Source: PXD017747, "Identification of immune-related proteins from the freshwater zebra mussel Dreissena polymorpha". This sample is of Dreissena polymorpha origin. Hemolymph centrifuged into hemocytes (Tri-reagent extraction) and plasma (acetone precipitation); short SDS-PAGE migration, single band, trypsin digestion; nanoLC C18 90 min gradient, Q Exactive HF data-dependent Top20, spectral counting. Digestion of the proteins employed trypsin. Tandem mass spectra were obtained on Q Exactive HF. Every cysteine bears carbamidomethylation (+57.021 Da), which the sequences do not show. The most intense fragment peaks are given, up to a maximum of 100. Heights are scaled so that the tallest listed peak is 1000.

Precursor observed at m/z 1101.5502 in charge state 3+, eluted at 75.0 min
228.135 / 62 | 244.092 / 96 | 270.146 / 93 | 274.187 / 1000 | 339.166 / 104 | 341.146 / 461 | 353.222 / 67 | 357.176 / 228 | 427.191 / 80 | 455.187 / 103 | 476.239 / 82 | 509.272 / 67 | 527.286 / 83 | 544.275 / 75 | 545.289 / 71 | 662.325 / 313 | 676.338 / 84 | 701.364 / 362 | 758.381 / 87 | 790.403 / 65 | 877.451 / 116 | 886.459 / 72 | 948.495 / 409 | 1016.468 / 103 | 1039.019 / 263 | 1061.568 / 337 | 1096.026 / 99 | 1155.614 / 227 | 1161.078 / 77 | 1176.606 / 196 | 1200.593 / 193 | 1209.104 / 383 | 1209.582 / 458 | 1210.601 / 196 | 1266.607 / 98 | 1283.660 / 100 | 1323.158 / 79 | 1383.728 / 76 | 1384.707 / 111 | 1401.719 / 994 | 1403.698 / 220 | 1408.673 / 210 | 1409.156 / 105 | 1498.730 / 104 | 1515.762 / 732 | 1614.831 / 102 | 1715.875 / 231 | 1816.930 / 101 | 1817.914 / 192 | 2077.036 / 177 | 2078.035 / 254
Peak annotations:
274.187 y2 +VR
476.239 y4 +SD
662.325 y5 +W
877.451 y7 +SK
948.495 y8 +A
1061.568 y9 +I
1176.606 y10 +D
1401.719 y12 +PQ
701.364 y12^2+
1515.762 y13 +N
758.381 y13^2+
1614.831 y14 +V
1715.875 y15 +T
1816.930 y16 +T
2077.036 y18 +PY
1039.019 y18^2+
1096.026 y19^2+ +N
1209.104 y21^2+ +PE
1323.158 y23^2+ +NN
545.289 b6
886.459 b9 +INN
1383.728 y12-H2O
1384.707 y12-NH3
1498.730 y13-NH3
1200.593 y21-NH3^2+
270.146 b3-H2O
357.176 b4-H2O
527.286 b6-H2O
1209.582 b12-NH3
228.135 internal IN
244.092 internal EN
341.146 internal NPE
455.187 internal NNPE
2078.035 y18 13C
Proposed peptides:
#1 LSSSIGINNPENPYTTVNPQDIASKWSDVR, very high, 99%
Mods: none
Formula: C143H224N40O50
Theoretical neutral mass: 3301.6215 Da
Precursor mass error: +2.2 ppm
Bonds covered: 17 of 29
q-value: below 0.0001
Protein: F-actin cross-linking protein (DPMN_090261, A0A9D4KXE1)
Location: 577-606
Protein's organism: Dreissena polymorpha